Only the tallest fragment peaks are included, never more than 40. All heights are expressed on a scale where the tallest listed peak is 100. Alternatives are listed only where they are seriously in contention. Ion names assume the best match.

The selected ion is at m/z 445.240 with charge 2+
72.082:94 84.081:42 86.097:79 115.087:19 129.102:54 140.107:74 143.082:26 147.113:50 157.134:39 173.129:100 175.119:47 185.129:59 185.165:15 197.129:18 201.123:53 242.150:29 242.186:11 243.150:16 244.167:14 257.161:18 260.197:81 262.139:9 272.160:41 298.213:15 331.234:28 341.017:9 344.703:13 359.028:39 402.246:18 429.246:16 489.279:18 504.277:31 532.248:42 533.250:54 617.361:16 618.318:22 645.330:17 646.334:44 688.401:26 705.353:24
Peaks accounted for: 175.12 (y1), 489.28 (y5), 618.32 (y6), 705.35 (y7), 272.16 (b2), 157.13 (a1), 244.17 (a2), 86.10 (immonium L/I)
Sequences that fit:
- K(prop)SEGLSGR: likely
- (prop)-KSEGLSGR: long shot
Measured neutral mass: 888.465 Da

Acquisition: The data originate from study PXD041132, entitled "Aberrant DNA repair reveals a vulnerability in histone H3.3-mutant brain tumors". The specimen is from Homo sapiens. Conditions of this sample: strain: U2OS; material: cells (histone gel bands from total extract). The digestion used trypsin. The instrument in this experiment was Q Exactive HF; ions were fragmented by HCD.